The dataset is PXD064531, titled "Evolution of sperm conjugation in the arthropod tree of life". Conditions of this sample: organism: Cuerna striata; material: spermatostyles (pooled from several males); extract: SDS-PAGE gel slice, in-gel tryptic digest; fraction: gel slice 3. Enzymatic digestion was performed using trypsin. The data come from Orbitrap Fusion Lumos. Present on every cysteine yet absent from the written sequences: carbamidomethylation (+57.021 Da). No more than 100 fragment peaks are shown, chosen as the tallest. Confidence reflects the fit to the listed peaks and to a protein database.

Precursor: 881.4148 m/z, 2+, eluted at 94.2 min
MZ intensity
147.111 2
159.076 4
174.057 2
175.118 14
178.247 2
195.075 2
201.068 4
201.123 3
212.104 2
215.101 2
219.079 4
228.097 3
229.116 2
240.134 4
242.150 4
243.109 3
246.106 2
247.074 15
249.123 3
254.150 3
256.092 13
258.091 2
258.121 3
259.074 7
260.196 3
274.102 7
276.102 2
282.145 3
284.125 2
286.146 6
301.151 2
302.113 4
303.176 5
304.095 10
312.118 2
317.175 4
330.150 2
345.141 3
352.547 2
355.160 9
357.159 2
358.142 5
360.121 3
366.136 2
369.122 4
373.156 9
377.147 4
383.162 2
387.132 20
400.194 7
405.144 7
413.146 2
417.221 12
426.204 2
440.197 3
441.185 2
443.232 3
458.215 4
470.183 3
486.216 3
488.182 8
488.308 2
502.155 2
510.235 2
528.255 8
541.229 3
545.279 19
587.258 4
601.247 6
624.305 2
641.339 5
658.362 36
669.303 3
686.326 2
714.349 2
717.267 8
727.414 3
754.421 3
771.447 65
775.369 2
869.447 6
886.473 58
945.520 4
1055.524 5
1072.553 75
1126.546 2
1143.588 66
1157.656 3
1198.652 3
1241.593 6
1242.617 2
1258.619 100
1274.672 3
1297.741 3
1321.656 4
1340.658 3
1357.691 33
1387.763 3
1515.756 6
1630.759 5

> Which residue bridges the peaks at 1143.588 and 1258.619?
The distance between the peaks is 115.031, which fits the residue mass of aspartate (D), 115.027.

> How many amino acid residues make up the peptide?
Residues: 15.

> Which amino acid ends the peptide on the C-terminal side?
Residue: arginine (R).

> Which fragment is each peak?
175.118 = y(1), 303.176 = y(2), 417.221 = y(3), 545.279 = y(4), 658.362 = y(5), 771.447 = y(6), 886.473 = y(7), 1072.553 = y(8), 1143.588 = y(9), 1258.619 = y(10), 1357.691 = y(11), 1515.756 = y(13), 247.074 = b(2), 304.095 = b(3), 405.144 = b(4), 400.194 = y(3)-NH3, 528.255 = y(4)-NH3, 641.339 = y(5)-NH3, 754.421 = y(6)-NH3, 869.447 = y(7)-NH3, 1055.524 = y(8)-NH3, 1241.593 = y(10)-NH3, 1340.658 = y(11)-NH3, 387.132 = b(4)-H2O, 219.079 = a(2), 276.102 = a(3), 377.147 = a(4), 159.076 = internal-GT, 201.123 = internal-TV, 215.101 = internal-VD, 229.116 = internal-DI, 242.150 = internal-LQ, 243.109 = internal-QN, 256.092 = internal-DGT-H2O, 258.121 = internal-AW, 274.102 = internal-DGT, 302.113 = internal-WD

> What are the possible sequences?
MDGTVDAWDILQNQR
Conf.: 99%

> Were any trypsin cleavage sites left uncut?
No missed cleavages.

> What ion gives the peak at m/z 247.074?
It is b(2) at m/z 247.074: the first 2 residues (MD), charge 1+.

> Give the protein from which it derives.
Dynein intermediate chain 3, ciliary (g.16401, A0A1B6H019, Cuerna arida), residues 429 to 443 (other genes whose proteins hold it: 1).